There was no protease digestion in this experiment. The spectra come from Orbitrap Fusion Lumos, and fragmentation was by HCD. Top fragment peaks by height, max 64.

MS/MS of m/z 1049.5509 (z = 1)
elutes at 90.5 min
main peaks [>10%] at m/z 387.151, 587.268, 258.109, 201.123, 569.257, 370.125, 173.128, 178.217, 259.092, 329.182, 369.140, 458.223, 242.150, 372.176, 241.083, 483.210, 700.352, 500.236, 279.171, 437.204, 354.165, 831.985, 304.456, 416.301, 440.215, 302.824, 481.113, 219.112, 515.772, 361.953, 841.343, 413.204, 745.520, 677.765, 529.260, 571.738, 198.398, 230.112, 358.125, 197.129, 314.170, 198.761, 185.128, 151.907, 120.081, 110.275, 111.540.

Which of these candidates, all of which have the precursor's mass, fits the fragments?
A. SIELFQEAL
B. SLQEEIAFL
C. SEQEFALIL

Final answer: B, SLQEEIAFL. Matches among the b and y ions: 1 for A, 6 for B and 0 for C.

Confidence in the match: 0.99
Marked peaks: 120.081 is immonium F; 173.128 is a_2; 201.123 is b_2; 279.171 is y_2; 314.170 is internal EIA; 329.182 is b_3; 354.165 is internal EEI-H2O; 369.140 is internal QEE-H2O; 372.176 is internal EEI; 387.151 is internal QEE; 440.215 is b_4-H2O; 458.223 is b_4; 500.236 is internal LQEE; 569.257 is b_5-H2O; 587.268 is b_5; 700.352 is b_6